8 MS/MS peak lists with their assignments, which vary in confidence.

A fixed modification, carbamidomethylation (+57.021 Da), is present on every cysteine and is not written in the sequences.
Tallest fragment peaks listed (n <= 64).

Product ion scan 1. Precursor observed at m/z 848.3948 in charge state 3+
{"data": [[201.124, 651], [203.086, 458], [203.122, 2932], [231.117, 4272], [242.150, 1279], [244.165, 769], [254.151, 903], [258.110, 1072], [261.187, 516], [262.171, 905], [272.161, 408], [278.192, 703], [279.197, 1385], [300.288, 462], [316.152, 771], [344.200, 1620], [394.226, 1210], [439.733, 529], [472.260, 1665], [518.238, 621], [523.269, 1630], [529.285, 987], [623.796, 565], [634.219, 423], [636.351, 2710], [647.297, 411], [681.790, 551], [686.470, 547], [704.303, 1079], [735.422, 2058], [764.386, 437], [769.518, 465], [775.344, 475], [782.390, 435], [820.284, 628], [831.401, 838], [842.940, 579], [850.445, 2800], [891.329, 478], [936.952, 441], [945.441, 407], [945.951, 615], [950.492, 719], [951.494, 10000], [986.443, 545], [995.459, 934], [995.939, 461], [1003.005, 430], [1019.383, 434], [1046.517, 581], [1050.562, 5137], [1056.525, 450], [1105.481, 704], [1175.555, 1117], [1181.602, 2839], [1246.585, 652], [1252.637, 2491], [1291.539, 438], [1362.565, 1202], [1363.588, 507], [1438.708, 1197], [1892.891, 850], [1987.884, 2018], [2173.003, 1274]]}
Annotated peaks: internal VT at 201.124 | internal AM at 203.086 | a2 at 203.122 | b2 at 231.117 | internal IQ at 242.150 | internal GEA at 258.110 | y2-H2O at 261.187 | y2-NH3 at 262.171 | y2 at 279.197 | internal VTD at 316.152 | b3 at 344.200 | y3 at 394.226 | b4 at 472.260 | y4 at 523.269 | b5 at 529.285 | internal PSS(+79.97)PQG at 634.219 | y5 at 636.351 | y6 at 735.422 | b8-H3PO4 at 782.390 | y7 at 850.445 | y8 at 951.494 | y9 at 1050.562 | b10 at 1105.481 | y10 at 1181.602 | y11 at 1252.637 | b12 at 1291.539 | b13 at 1362.565 | y13 at 1438.708
Top hit: MVIQGPSS(+79.97)PQGEAMVTDVLEDQK(+4.03)
Conf.: medium
Other possibilities: MVIQGPS(+79.97)SPQGEAMVTDVLEDQK(+4.03) (very low)

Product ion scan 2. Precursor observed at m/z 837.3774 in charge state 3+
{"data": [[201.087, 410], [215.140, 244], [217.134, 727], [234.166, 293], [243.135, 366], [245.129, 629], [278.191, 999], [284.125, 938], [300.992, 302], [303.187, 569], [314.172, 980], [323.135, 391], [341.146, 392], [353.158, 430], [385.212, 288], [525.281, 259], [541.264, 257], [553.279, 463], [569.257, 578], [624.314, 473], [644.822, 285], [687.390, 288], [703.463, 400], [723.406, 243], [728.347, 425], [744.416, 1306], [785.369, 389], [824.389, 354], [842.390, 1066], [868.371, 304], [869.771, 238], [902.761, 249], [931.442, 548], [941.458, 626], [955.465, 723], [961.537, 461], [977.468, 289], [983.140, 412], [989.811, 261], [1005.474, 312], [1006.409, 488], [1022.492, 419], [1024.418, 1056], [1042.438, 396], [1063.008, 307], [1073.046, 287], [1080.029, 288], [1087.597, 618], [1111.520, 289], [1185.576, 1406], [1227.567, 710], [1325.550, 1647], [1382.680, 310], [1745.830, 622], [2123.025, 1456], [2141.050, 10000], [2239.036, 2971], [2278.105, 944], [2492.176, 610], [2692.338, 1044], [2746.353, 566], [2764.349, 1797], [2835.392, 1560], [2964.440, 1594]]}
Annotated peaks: b3 2+ at 201.087 | b2 at 234.166 | y2 at 278.191 | internal PGE at 284.125 | b3-H3PO4 at 303.187 | a5 at 541.264 | b5 at 569.257 | y7-H3PO4 at 687.390 | y6 at 728.347 | y8-H3PO4 at 744.416 | y7 at 785.369 | y8-H2O at 824.389 | y8 at 842.390 | b8 at 868.371 | y9 at 941.458 | b10-H2O at 1024.418 | b10 at 1042.438 | y11-H3PO4 at 1087.597 | y11 at 1185.576 | b13-H3PO4 at 1227.567 | b13 at 1325.550
Top hit: R(+6.02)AS(+79.97)PAPSDSSPGEPFVGGPVSS(+79.97)PR(+6.02)
Conf.: medium
Other possibilities: R(+6.02)AS(+79.97)PAPSDSSPGEPFVGGPVS(+79.97)SPR(+6.02) (very low)

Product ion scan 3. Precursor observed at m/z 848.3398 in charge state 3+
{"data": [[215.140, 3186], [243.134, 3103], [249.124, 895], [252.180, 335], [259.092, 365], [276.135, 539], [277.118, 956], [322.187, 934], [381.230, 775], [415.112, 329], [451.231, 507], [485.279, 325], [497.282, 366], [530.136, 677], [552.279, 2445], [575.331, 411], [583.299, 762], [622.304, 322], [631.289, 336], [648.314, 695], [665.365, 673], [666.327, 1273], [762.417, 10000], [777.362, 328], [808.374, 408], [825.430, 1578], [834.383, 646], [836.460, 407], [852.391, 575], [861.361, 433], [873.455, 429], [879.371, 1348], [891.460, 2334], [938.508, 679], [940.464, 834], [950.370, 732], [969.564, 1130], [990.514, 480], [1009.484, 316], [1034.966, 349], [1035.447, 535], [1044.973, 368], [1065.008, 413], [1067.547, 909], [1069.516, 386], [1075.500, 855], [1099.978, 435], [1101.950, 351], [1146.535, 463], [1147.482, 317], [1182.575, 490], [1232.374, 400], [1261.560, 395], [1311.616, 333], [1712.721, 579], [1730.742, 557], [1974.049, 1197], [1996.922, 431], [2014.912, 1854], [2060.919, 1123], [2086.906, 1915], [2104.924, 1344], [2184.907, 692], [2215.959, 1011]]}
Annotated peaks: a2 at 215.140 | b2 at 243.134 | internal HAL at 322.187 | y3 at 381.230 | internal HALE at 451.231 | y6-H3PO4 at 666.327 | b7 at 825.430 | y8-H3PO4 at 852.391 | b8 at 938.508 | y8 at 950.370 | b9 at 1067.547 | y19-H3PO4 2+ at 1101.950 | b10 at 1182.575 | y10 at 1232.374 | b11 at 1311.616
Top hit: IEFQVHALEDES(+79.97)DGETS(+79.97)DTEK(+4.03)
Conf.: low
Other possibilities: IEFQVHALEDES(+79.97)DGET(+79.97)SDTEK(+4.03) (very low)

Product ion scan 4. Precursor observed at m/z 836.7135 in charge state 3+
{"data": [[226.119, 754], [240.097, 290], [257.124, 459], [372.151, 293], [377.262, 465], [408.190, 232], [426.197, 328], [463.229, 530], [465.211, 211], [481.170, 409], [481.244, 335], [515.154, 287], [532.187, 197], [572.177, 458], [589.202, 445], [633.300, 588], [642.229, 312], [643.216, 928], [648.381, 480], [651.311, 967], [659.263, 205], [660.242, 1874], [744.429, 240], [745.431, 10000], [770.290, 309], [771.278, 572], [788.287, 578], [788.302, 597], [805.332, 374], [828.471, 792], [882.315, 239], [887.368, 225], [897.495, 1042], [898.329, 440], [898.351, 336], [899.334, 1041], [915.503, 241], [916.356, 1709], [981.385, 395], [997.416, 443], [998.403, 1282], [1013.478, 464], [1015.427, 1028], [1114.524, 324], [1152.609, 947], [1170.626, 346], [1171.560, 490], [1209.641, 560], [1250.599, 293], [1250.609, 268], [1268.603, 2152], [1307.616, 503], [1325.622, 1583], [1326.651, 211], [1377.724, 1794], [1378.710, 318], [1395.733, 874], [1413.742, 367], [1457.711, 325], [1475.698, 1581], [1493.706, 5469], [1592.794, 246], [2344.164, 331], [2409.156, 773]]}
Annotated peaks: internal PAG at 226.119 | b2-H2O at 240.097 | internal QQ at 257.124 | b3 at 372.151 | y3 at 377.262 | internal PAGPGT at 481.244 | b4-NH3 at 515.154 | b4 at 532.187 | b5-NH3 at 572.177 | b5 at 589.202 | b6-H2O at 642.229 | b6-NH3 at 643.216 | y6 at 648.381 | b6 at 660.242 | y7 at 745.431 | b7-H2O at 770.290 | b7-NH3 at 771.278 | b7 at 788.302 | y8-H3PO4 at 828.471 | b8-H2O at 898.351 | b8-NH3 at 899.334 | y9-H3PO4 at 915.503 | b8 at 916.356 | b9-H2O at 997.416 | b9-NH3 at 998.403 | y9 at 1013.478 | b9 at 1015.427 | y10 at 1114.524 | y12-H3PO4 at 1170.626 | y11 at 1171.560 | y12-H2O at 1250.599 | y12 at 1268.603 | y13-H2O at 1307.616 | y13 at 1325.622 | y15-H3PO4 at 1395.733 | y15-H2O at 1475.698 | y15 at 1493.706 | y16 at 1592.794
Top hit: QENCGAQQVPAGPGTST(+79.97)PPSSPVR(+6.02)
Conf.: fairly high

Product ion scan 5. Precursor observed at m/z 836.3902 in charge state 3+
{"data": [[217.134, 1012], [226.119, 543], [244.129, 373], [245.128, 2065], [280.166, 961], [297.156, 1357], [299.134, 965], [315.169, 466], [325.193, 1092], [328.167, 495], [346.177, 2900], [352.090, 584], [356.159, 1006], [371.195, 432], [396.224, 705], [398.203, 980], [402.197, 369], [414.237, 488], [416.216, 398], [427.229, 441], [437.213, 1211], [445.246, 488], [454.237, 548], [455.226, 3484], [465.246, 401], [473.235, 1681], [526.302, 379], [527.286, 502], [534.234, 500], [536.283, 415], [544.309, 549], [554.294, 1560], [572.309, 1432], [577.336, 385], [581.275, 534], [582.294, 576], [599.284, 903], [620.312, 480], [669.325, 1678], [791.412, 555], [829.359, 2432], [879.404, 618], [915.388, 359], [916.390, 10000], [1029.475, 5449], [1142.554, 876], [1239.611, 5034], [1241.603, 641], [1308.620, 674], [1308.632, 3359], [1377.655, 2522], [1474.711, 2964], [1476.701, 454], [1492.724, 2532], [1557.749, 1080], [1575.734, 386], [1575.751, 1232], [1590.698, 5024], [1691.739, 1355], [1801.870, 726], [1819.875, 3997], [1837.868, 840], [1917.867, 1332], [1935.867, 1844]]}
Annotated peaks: internal PF-CO at 217.134 | b3-H2O at 226.119 | b3 at 244.129 | internal PF at 245.128 | b4-H2O at 297.156 | b4 at 315.169 | y3 at 325.193 | internal PFT-H2O at 328.167 | internal PFT at 346.177 | internal PSS(+79.97) at 352.090 | b5 at 402.197 | y4-NH3 at 437.213 | internal VPFT at 445.246 | y4 at 454.237 | b6-H2O at 455.226 | b6 at 473.235 | a7 at 544.309 | b7-H2O at 554.294 | b7 at 572.309 | y5 at 582.294 | y11 2+ at 620.312 | y6 at 669.325 | y7 at 829.359 | y8 at 916.390 | y9 at 1029.475 | y10 at 1142.554 | y11 at 1239.611 | y12-H3PO4 at 1308.632 | y14-H3PO4 at 1492.724 | y14 at 1590.698 | y15 at 1691.739 | y17-H3PO4 at 1837.868 | y17-H2O at 1917.867 | y17 at 1935.867
Top hit: GVSASAVPFTPSS(+79.97)PLLSCSQEGSR(+6.02)
Conf.: fairly high

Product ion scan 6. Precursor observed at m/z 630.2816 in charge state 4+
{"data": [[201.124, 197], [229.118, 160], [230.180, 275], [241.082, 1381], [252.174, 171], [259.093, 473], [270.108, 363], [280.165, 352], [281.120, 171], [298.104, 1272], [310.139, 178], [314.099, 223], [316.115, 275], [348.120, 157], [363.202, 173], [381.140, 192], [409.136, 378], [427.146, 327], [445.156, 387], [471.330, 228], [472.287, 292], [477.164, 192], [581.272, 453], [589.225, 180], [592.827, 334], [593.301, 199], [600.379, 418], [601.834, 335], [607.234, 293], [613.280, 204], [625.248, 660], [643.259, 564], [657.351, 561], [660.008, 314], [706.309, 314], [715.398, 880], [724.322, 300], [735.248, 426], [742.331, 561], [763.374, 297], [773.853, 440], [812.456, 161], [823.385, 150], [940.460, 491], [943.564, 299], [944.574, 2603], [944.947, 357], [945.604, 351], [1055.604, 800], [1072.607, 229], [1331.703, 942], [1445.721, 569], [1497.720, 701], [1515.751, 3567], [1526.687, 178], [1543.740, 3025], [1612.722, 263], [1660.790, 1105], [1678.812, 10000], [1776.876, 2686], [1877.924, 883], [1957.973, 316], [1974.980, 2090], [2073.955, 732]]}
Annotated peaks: internal TV at 201.124 | internal PK(+4.03) at 230.180 | internal EE-H2O at 241.082 | internal EE at 259.093 | b3-H2O at 298.104 | b3 at 316.115 | b4-H2O at 427.146 | b4 at 445.156 | y4 at 471.330 | y10-H2O 2+ at 592.827 | y5 at 600.379 | y10 2+ at 601.834 | b6-H2O at 625.248 | b6 at 643.259 | y11-H2O 2+ at 657.351 | y6 at 715.398 | b7-H2O at 724.322 | b7 at 742.331 | y8 at 944.574 | y9-H2O at 1055.604 | y11 at 1331.703 | y13-H3PO4 at 1515.751 | y14-H3PO4 at 1678.812 | y17 at 2073.955
Top hit: EGEEPTVYS(+79.97)DEEEPK(+4.03)DESAR(+6.02)K(+4.03)
Conf.: medium
Other possibilities: EGEEPTVY(+79.97)SDEEEPK(+4.03)DESAR(+6.02)K(+4.03) (very low)

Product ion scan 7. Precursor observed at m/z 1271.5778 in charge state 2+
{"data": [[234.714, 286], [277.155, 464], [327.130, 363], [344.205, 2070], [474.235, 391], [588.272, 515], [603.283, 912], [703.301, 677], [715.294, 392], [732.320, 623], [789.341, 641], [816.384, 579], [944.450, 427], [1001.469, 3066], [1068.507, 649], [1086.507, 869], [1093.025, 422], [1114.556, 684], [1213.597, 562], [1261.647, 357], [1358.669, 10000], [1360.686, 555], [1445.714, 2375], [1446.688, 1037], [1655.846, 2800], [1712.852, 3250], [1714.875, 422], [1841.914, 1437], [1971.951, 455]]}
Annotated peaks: b2 at 277.155 | y2 at 344.205 | b4-H3PO4 at 474.235 | y4 at 588.272 | b5-H3PO4 at 603.283 | y5 at 703.301 | b6-H3PO4 at 732.320 | b7-H3PO4 at 789.341 | y6 at 816.384 | y7 at 944.450 | y8 at 1001.469 | b10-H3PO4 at 1086.507 | y9 at 1114.556 | y10 at 1261.647 | y11 at 1358.669 | y12 at 1445.714 | y14 at 1655.846 | y15 at 1712.852 | y16 at 1841.914
Top hit: YIS(+79.97)QEEGPLSPFLGQLDEDYR(+6.02)
Conf.: high

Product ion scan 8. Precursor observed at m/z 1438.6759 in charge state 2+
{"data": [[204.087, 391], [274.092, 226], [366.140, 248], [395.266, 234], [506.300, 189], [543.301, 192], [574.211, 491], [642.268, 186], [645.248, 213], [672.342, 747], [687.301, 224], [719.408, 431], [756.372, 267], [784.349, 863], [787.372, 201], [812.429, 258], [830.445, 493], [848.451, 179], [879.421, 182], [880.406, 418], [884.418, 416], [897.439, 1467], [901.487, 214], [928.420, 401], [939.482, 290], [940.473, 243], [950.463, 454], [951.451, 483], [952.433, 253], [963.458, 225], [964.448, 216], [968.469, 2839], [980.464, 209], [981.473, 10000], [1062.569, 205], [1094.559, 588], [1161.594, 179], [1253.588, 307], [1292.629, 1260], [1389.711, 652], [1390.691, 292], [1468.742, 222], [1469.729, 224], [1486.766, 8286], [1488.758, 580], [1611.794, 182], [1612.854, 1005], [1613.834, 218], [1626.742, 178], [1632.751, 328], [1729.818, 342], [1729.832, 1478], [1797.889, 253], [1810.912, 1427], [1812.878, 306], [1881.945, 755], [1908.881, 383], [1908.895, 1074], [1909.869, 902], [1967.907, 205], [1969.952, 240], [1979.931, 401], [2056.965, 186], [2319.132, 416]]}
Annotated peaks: internal PILA at 395.266 | internal PPPTI at 506.300 | y5 at 543.301 | b6 at 574.211 | y6 at 672.342 | internal PPDETF at 687.301 | b8 at 784.349 | y7 at 787.372 | b9-H2O at 879.421 | b9-NH3 at 880.406 | y8 at 884.418 | b9 at 897.439 | a10 at 940.473 | b10-H2O at 950.463 | b10-NH3 at 951.451 | y9-H2O at 963.458 | y9-NH3 at 964.448 | b10 at 968.469 | y9 at 981.473 | y10 at 1094.559 | y13 at 1389.711 | y14-H2O at 1468.742 | y14-NH3 at 1469.729 | y14 at 1486.766 | b19-H3PO4 at 1797.889 | y18-H3PO4 at 1810.912 | y19-H3PO4 at 1881.945 | y18 at 1908.881 | y19 at 1979.931
Top hit: AGSNEDPILAPSGT(+79.97)PPPTIPPDETFGGR(+6.02)
Conf.: low
Other possibilities: AGSNEDPILAPS(+79.97)GTPPPTIPPDETFGGR(+6.02) (very low)

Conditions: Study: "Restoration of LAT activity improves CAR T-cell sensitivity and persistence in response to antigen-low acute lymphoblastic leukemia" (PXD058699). The biological material was derived from Homo sapiens. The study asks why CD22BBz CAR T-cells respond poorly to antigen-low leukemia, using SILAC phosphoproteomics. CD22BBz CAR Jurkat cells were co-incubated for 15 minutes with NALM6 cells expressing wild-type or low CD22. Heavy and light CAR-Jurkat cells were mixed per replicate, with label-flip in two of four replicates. Digestion was done with trypsin. The peptides were measured on Q Exactive HF-X. Processing: isotope clusters collapsed and converted to charge 1; other peaks left as measured.